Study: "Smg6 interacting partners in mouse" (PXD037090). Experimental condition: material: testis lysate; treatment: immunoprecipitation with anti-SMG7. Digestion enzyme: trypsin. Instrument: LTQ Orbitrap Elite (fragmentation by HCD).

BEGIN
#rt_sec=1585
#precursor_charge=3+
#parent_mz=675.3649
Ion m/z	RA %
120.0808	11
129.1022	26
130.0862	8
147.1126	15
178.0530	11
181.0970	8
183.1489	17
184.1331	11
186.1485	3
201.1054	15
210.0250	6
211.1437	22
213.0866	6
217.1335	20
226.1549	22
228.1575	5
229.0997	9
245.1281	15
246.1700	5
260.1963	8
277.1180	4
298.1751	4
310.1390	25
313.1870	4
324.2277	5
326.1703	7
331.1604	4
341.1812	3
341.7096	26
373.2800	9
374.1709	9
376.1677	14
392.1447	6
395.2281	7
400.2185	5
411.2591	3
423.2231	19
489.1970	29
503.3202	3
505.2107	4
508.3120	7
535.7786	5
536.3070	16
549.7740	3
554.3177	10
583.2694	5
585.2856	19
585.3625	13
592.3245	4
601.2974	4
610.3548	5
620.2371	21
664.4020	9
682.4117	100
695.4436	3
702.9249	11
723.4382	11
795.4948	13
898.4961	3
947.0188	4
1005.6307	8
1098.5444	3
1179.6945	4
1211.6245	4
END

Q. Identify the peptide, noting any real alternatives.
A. MPFEDPKSSPLLPPDLLK [99%]

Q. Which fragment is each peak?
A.
ion	m/z
immonium F	120.0808
y1-H2O	129.1022
y1-NH3	130.0862
y1	147.1126
int(PL-CO)	183.1489
a2	201.1054
int(PL)	211.1437
int(DP)	213.0866
int(PF-CO)	217.1335
int(PK)	226.1549
b2	229.0997
int(PF)	245.1281
y2	260.1963
int(FE)	277.1180
int(SPL)	298.1751
int(PPD)	310.1390
int(PKS)	313.1870
int(PLL)	324.2277
int(PDL)	326.1703
int(DPK)	341.1812
y6(2+)	341.7096
y3	373.2800
int(PFE)	374.1709
b3	376.1677
int(FED)	392.1447
int(PKSS)	400.2185
int(SPLL)	411.2591
int(LPPD)	423.2231
int(PFED)	489.1970
y9(2+)	503.3202
b4	505.2107
int(PPDLL)	536.3070
y5	585.3625
int(PKSSPL)	610.3548
b5	620.2371
y6-H2O	664.4020
y6	682.4117
y13(2+)	702.9249
y7	795.4948
y16(2+)	898.4961
y17(2+)	947.0188
y9	1005.6307
y11	1179.6945